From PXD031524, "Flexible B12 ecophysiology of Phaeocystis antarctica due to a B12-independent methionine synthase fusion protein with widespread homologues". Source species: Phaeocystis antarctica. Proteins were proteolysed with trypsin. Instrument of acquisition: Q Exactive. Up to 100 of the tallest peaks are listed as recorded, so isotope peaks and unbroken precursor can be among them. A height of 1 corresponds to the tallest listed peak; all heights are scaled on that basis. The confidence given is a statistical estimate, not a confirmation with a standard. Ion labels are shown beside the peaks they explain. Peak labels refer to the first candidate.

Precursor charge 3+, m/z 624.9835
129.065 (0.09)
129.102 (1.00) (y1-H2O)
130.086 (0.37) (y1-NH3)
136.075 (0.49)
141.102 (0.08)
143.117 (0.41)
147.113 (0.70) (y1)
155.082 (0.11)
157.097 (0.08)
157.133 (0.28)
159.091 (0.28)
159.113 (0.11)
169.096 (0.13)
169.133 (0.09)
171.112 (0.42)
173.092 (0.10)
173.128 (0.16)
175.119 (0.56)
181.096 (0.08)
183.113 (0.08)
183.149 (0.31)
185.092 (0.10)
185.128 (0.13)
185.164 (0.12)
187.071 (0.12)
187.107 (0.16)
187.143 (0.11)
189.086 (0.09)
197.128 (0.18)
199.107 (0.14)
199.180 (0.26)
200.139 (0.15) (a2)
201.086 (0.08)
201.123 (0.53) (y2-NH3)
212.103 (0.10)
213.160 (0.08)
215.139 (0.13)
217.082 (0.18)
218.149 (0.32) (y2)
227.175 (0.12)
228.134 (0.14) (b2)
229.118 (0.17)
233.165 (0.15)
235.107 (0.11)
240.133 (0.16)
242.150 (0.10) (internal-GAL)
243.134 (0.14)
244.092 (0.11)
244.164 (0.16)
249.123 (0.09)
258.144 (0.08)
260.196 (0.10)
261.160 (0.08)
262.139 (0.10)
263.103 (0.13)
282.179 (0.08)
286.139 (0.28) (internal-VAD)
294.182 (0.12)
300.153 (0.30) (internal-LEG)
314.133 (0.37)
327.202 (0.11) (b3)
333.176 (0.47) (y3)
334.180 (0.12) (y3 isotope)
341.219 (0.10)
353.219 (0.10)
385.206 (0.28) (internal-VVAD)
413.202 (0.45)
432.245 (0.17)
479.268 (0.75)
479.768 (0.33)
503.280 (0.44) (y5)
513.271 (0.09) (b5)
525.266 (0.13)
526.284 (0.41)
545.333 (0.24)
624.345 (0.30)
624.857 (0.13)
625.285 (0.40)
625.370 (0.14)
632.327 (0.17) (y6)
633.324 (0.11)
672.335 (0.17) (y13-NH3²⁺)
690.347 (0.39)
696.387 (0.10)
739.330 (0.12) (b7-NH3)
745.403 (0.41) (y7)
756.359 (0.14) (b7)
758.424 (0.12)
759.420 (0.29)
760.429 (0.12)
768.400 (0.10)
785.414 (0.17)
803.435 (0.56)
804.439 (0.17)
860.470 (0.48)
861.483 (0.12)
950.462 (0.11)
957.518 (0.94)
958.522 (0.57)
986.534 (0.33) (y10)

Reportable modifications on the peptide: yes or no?
No, nothing to report.

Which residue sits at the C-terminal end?
Lysine [K].

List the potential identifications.
QVVADNEMGALLEGLDAK 0.99
Probable co-eluting peptide: EKGIDFILPTDVIVADK (3+), giving b2 at 258.144, y2 at 262.139, y4 at 432.245, b6 at 690.347, y7 at 759.420, y8 at 860.470, y9 at 957.518